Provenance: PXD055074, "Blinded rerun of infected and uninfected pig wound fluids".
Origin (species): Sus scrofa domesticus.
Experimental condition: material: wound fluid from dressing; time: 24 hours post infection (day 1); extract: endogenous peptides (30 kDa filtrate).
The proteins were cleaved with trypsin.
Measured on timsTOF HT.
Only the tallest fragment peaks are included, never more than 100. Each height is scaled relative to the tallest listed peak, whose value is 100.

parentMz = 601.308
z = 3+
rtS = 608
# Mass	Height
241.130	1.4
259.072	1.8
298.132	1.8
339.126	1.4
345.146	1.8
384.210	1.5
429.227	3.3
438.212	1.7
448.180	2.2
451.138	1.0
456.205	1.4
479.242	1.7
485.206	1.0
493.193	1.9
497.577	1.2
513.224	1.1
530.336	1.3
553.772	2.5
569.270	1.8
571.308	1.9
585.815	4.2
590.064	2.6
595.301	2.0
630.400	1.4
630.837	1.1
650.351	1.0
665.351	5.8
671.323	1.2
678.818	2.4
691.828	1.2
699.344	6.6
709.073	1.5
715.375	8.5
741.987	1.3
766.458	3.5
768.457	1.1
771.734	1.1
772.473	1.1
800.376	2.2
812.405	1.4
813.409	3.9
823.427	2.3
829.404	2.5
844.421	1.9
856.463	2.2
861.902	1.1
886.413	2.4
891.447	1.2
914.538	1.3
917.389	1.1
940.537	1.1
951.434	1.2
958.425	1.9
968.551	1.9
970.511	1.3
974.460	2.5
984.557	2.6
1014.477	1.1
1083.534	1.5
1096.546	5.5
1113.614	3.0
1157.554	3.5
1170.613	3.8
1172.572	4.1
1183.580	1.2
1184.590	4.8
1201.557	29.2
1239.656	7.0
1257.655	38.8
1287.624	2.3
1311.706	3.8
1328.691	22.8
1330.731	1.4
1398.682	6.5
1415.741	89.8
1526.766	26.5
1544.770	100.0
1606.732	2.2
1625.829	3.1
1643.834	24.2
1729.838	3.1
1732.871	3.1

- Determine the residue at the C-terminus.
  Residue: lysine (K).

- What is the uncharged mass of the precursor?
  Using (m/z − 1.00728) × 3, the mass is 1800.902 Da.

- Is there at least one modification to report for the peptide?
  No modification to report.

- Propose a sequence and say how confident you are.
  ASVESASGEAFHVGKTPK (confidence 99%)

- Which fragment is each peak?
  - b(5)-H2O+, 456.205
- y(5)+, 530.336
- y(11)++, 585.815
- parent-H2O+++, 595.301
- y(7)+, 766.458
- y(16)-H2O++, 813.409
- y(9)+, 984.557
- y(10)+, 1113.614
- y(11)+, 1170.613
- y(12)-H2O+, 1239.656
- y(12)+, 1257.655
- y(13)+, 1328.691
- y(14)-NH3+, 1398.682
- y(14)+, 1415.741
- y(15)-H2O+, 1526.766
- y(15)+, 1544.770
- y(16)-H2O+, 1625.829
- y(16)+, 1643.834